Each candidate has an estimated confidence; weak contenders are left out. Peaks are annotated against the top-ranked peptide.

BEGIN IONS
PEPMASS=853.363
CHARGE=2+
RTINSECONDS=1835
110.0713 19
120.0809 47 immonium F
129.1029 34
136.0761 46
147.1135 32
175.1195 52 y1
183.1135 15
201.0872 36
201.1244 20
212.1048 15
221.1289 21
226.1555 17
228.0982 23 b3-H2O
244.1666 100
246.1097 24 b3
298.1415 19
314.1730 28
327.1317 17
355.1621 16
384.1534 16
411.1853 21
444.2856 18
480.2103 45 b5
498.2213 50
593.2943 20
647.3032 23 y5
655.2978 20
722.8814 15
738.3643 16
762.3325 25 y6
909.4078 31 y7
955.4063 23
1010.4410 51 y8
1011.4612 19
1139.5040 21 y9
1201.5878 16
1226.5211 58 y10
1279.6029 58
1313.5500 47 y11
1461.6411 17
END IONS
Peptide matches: {"SGTFSSETFDDEVER": "99%"}
Calculated monoisotopic mass: 1704.7115 Da; Explained intensity: 38%; Bonds covered: 9 of 14; Neutral mass: 1704.711 Da

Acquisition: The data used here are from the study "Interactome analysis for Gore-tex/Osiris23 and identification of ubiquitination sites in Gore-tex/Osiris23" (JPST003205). The specimen is from Drosophila melanogaster. The sample: strain: Schneider 2 (S2) cells; material: cultured cells; medium: Sf-900II serum-free medium. Proteins were digested with trypsin.